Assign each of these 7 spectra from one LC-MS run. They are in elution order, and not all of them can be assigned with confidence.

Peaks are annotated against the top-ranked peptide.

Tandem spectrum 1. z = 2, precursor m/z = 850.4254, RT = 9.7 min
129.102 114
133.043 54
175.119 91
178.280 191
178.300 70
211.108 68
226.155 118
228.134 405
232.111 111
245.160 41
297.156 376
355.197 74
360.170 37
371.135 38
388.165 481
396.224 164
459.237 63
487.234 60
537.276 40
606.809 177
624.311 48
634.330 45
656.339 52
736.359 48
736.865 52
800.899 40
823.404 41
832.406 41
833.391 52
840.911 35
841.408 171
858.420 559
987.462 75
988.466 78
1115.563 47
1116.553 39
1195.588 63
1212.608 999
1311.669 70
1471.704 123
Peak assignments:
- immonium C(cam), 133.043
- y1, 175.119
- b2-NH3, 211.108
- int(PK), 226.155
- b2, 228.134
- int(PKE), 355.197
- a3, 360.170
- b3-NH3, 371.135
- b3, 388.165
- a4, 459.237
- b4, 487.234
- y4, 537.276
- y10(2+), 606.809
- y5, 624.311
- y11(2+), 656.339
- y12(2+), 736.359
- y12(2+)+i, 736.865
- b7-H2O, 823.404
- p-H2O(2+), 840.911
- p-H2O(2+)+i, 841.408
- y7, 858.420
- y8, 987.462
- y8+i, 988.466
- y9, 1115.563
- y10-NH3, 1195.588
- y10, 1212.608
- y11, 1311.669
- y12, 1471.704
Possible identities: {"VQC[Carbamidomethyl]VPKEPHSFQSR at M+1": "very strong, 99%"}

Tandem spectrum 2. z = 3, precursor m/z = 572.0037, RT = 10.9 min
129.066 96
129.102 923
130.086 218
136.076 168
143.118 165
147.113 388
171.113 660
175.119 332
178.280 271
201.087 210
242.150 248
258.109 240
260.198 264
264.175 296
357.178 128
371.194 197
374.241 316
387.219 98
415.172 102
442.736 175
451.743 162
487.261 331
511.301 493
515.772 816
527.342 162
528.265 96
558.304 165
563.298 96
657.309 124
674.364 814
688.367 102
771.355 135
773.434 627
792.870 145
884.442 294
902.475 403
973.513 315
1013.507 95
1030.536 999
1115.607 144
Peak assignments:
- y1-H2O, 129.102
- y1-NH3, 130.086
- y1, 147.113
- y11(2+), 558.304
- y11, 1115.607
Possible identities: {"KTIAALPGKESTLGQAK at M+1": "weak, 60%"}

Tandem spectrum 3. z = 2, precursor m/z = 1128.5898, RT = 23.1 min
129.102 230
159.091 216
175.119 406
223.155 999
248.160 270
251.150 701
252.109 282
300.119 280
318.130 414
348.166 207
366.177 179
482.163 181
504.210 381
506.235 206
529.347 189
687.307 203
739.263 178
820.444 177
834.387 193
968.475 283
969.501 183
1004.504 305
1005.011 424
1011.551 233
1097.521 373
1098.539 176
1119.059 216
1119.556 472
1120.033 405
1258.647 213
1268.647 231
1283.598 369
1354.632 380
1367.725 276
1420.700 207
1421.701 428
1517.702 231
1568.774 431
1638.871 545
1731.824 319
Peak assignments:
- y1-H2O, 129.102
- immonium W, 159.091
- y2, 248.160
- b3-H2O, 300.119
- b3, 318.130
- b4, 504.210
- b9-H2O, 969.501
- b17(2+), 1004.504
- b17(2+)+i, 1005.011
- y8, 1011.551
- b10-H2O, 1098.539
- p-NH3(2+), 1119.556
- y10, 1268.647
- y11, 1367.725
- y14, 1638.871
Possible identities: {"TSEWIGTIVEQHREILDTK at M+1": "strong, 90%"}

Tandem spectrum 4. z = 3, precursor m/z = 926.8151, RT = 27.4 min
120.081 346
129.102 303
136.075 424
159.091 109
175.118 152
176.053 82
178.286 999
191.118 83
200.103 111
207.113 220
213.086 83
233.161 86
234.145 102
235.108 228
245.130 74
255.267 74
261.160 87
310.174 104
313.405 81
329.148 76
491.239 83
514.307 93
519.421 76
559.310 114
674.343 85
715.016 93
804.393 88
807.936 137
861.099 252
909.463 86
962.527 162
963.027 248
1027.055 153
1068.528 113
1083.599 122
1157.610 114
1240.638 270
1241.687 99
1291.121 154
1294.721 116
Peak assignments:
- immonium F, 120.081
- y1-H2O, 129.102
- immonium Y, 136.075
- immonium W, 159.091
- a2, 207.113
- b2, 235.108
- y2, 310.174
- y16(2+), 962.527
- y16(2+)+i, 963.027
- y17(2+), 1027.055
- y9, 1083.599
- y11, 1294.721
Possible identities: {"YAETFLEPWFKAPNKGTFQIVYK at M+1": "strong, 90%"}

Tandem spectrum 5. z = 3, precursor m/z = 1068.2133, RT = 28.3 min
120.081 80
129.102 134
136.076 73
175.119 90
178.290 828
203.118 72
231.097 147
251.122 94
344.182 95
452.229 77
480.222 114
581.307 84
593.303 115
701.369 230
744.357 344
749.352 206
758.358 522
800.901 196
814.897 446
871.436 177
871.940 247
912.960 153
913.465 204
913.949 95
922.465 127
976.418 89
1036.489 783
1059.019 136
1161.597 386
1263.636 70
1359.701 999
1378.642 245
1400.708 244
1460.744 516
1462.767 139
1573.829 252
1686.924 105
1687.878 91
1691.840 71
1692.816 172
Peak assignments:
- immonium F, 120.081
- immonium Y, 136.076
- y1, 175.119
- a2, 251.122
- b7-H2O(2+), 452.229
- int(PTGSH), 480.222
- y11(2+), 581.307
- int(PTGSHL), 593.303
- y7, 701.369
- b13-H2O(2+), 749.352
- b13(2+), 758.358
- b14(2+), 814.897
- b15(2+), 871.436
- b15(2+)+i, 871.940
- b16-H2O(2+), 912.960
- b16-H2O(2+)+i, 913.465
- b8, 1036.489
- y11, 1161.597
- y13, 1359.701
- b12, 1378.642
- y14, 1460.744
- y15, 1573.829
- y16, 1686.924
Possible identities: {"FMPERFLDPTGSHLITPTPSYLPFGAGPR at M+1": "strong, 90%"}

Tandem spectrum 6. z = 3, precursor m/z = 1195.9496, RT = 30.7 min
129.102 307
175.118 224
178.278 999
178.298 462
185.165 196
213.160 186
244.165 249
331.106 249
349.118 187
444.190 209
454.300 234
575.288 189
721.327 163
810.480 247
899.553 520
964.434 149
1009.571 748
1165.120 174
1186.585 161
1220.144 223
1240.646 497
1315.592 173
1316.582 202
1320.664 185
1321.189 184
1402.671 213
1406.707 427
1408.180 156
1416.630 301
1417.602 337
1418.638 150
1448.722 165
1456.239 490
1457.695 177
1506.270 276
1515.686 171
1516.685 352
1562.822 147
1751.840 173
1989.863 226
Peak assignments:
- y1-H2O, 129.102
- b3-H2O, 331.106
- b3, 349.118
- b4-H2O, 444.190
- b5, 575.288
- y8, 899.553
- y22(2+), 1220.144
- y26(2+), 1406.707
- b27(2+), 1448.722
- y27(2+), 1456.239
Possible identities: {"C[Carbamidomethyl]STLLVVGDNSPAVEAVVEC[Carbamidomethyl]NSRLDPINTTLLK at M+1": "strong, 90%"}

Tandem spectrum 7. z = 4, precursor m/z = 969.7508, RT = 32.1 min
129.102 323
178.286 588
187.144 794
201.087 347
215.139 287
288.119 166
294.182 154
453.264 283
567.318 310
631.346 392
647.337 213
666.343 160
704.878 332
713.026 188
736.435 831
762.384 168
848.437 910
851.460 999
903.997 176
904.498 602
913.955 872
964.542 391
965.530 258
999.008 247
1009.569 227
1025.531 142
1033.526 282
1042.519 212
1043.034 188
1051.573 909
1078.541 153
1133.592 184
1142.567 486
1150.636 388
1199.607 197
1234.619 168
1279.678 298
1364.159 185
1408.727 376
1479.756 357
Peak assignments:
- y1-H2O, 129.102
- a2, 187.144
- int(AE), 201.087
- b2, 215.139
- int(TAD), 288.119
- y2, 294.182
- b9(2+), 453.264
- b11(2+), 567.318
- b12(2+), 631.346
- b18(3+), 647.337
- b19(3+), 666.343
- b13(2+), 704.878
- y7, 736.435
- b16(2+), 848.437
- y8, 851.460
- b17(2+), 913.955
- y9, 964.542
- b19(2+), 999.008
- y20(2+), 1025.531
- b20-H2O(2+), 1033.526
- b20(2+), 1042.519
- y10, 1051.573
- b22(2+), 1142.567
- y11, 1150.636
- b24(2+), 1234.619
- y12, 1279.678
- y13, 1408.727
- y14, 1479.756
Possible identities: {"TIGTKPVAHIDQFTADMLGSAELAEEVSLN[Deamidated]GSGKLFK": "very strong, 98%"}

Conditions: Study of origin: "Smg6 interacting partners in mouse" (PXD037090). The specimen is from Mus musculus. Adult mouse testis lysate in nondenaturing buffer; IP with anti-SMG6, anti-SMG7 or rabbit IgG on Dynabeads Protein G; washed; nanoLC (C18, 30 min gradient) Orbitrap MS with HCD data-dependent acquisition. The sample: material: chromatoid body from testis; genotype: Smg6 germ-cell conditional knockout (Ngn3-Cre); extract: DDX4 immunoprecipitation (chromatoid body isolation). Proteins were subjected to digestion with trypsin. Mass spectrometer LTQ Orbitrap Elite, fragmentation HCD.